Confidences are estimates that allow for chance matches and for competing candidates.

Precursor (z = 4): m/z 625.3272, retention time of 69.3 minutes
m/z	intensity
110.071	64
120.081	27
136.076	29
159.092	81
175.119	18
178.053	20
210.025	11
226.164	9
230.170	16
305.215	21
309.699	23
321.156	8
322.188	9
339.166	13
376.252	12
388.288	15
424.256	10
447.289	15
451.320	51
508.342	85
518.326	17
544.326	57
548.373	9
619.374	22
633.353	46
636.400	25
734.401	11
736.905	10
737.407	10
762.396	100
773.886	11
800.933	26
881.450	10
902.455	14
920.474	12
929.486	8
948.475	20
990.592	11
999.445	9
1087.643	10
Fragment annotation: 159.092 immonium W, 226.164 y1++, 305.215 whole tag, 339.166 internal-PPSG, 376.252 b1, 447.289 b2, 451.320 y1, 508.342 y2, 518.326 b3, 544.326 y8++, 619.374 y3-NH3, 633.353 b4, 636.400 y3, 734.401 a5, 762.396 b5, 920.474 a6, 948.475 b6, 990.592 y7, 1087.643 y8
Top candidate: [TMTpro]-AAADEWTTC[Carbamidomethyl]TPPSGLQGK[TMTpro]
Estimated confidence: firm
Alternatives: none
Molecular formula: C96[13C]14H174N24[15N]4O35S
Precursor error: +1.1 ppm
Bond coverage: 11 of 17
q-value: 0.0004
Observed mass: 2497.280 Da

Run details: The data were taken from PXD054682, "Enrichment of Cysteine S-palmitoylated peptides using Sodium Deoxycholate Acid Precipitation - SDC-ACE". Organisms in this study: Acyrthosiphon pisum and Mus musculus. Recorded for this sample: material: tissue membrane protein fraction (pooled TMT mix of six tissues); tmt channels: kidney, heart, brain, liver, brown adipose tissue, white adipose tissue (2 replicates each), tissue mixture; extract: SDC-ACE enriched de-palmitoylated peptides; method: TMTpro labelling, high pH RP fractionation, Orbitrap Exploris 480, HCD; fraction: high pH fraction 04. The peptides result from digestion with trypsin. These are HCD spectra.